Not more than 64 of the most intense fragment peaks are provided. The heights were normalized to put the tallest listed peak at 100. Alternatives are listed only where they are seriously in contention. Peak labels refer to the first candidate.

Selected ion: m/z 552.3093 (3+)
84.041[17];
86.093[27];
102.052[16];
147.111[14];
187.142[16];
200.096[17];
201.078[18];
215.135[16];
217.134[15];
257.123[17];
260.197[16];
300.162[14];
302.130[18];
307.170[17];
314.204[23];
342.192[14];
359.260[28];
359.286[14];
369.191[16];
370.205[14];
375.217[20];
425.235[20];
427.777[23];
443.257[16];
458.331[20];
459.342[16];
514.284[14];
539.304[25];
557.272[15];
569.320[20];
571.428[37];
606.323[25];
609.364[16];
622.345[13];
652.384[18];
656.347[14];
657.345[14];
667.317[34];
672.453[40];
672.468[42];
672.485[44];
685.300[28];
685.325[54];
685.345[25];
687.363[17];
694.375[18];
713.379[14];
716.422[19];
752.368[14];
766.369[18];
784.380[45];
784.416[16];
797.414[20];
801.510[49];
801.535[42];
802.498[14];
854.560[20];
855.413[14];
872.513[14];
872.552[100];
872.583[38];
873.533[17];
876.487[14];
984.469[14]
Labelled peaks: 86.09 immonium L/I, 102.05 immonium E, 147.11 y1, 260.20 y2, 314.20 b3, 375.22 y3, 425.24 b4-H2O, 443.26 b4, 685.35 y6-H2O, 687.36 b6, 784.42 y13++
Interpretation: SILEIMHKEAQDIK
How sure: good, 90%
Modifications: none
Error: +18.2 ppm
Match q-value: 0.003
From protein: Insulin-like growth factor 2 mRNA-binding protein 3 (IGF2BP3, O00425)
Position in protein: 259-272
Neutral mass: 1653.906 Da

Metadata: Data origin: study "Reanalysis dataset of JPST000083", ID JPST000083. Sample origin: Homo sapiens. Recorded for this sample: strain: 414C2 induced pluripotent stem cell line; material: cells. The protein sample was treated with trypsin for digestion. Data acquired on TripleTOF 5600.